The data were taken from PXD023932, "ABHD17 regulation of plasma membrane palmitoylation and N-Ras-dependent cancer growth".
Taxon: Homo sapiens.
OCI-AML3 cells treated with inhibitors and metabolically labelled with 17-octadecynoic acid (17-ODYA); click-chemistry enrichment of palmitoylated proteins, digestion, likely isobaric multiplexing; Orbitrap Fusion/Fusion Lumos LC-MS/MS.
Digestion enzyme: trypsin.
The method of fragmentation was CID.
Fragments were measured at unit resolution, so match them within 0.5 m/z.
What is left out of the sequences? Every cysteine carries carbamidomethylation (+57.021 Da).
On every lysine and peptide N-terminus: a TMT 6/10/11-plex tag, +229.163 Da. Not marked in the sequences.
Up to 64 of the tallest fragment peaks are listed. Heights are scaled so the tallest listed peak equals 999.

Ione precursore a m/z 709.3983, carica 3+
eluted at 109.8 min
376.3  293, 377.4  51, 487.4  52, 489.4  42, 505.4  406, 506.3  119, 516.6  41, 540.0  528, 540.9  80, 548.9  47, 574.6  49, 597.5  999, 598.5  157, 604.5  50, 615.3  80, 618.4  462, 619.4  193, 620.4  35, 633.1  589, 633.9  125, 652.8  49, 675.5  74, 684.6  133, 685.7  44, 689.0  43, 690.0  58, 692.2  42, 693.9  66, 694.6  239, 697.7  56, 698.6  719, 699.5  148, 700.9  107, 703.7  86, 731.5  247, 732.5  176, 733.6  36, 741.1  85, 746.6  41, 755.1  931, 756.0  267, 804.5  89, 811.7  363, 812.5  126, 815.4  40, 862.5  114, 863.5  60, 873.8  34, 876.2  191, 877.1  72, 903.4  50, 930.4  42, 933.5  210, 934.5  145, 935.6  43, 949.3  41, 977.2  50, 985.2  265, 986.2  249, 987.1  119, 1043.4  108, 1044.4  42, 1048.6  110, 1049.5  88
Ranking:
  KS(fo)FNDDAMLIEK - 80%
  something unlisted - 20%
Labelled peaks:
b6^2: 597.5
b9^2: 755.1
b8^2: 698.6
b7^2: 633.1
b5^2: 540.0
y3: 618.4
y2: 505.4
b10^2: 811.7
y1: 376.3
y4: 731.5
y6: 933.5
y3 M+1: 619.4
b11^2: 876.2
y6 M+1: 934.5
b2-H2O: 684.6
y2 M+1: 506.3
y5: 862.5
y7: 1048.6
y7 M+1: 1049.5
prec-H2O^3: 703.7
y5 M+1: 863.5
y2-H2O: 487.4
y1 M+1: 377.4
b2-H2O M+1: 685.7